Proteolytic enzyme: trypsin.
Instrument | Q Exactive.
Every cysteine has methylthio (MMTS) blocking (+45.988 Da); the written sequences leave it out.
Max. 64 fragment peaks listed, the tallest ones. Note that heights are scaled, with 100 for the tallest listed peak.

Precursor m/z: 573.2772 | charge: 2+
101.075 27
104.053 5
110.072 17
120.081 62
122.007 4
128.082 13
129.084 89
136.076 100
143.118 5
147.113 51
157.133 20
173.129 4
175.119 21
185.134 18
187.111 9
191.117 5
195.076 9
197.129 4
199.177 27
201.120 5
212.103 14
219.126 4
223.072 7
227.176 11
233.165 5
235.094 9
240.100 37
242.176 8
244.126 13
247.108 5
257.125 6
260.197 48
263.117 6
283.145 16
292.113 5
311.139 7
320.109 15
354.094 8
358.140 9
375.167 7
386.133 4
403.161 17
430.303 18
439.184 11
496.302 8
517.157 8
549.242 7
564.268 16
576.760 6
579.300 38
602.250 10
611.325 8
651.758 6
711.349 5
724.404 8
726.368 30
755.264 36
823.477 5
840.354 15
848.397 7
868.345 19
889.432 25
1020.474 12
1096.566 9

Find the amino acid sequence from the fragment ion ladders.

The precursor m/z of 573.2772 at charge 2+ translates to a neutral mass of 1144.540 Da.

y ions: C-terminus first, starting mass water plus a proton (19.018):
y1 147.113: +128.095 = K
y2 260.197: +113.084 = L/I
y4 430.303: +170.106 = possibly A + V, or G + L/I (order not shown)
y5 579.300: +148.997 = C(+45.99)
y6 726.368: +147.068 = F
y7 889.432: +163.064 = Y
End of the y ladder to MH+: 256.12 = maybe Q + Q

So far the sequence reads {256.12}YFC{170.106}LK, with masses in place of the unread parts. Leu and Ile weigh the same, so both are written L.

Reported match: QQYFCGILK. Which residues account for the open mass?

The gap of 256.12 is QQ, calculated 256.117.
The gap of 170.106 is GI, calculated 170.106.
The whole peptide comes to 1144.541 Da, against 1144.540 measured.

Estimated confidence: 0.99
Identified fragments: 120.081 (Imm-F); 136.076 (Imm-Y); 147.113 (y1); 227.176 (int(IL)); 240.100 (b2-NH3); 257.125 (b2); 260.197 (y2); 283.145 (int(YF-CO)); 311.139 (int(YF)); 320.109 (int(CGI)); 354.094 (int(FCG)); 403.161 (b3-NH3); 430.303 (y4); 517.157 (int(YFCG)); 549.242 (b4-H2O); 564.268 (precursor-H2O++); 579.300 (y5); 726.368 (y6); 755.264 (b6-H2O); 868.345 (b7-H2O); 889.432 (y7)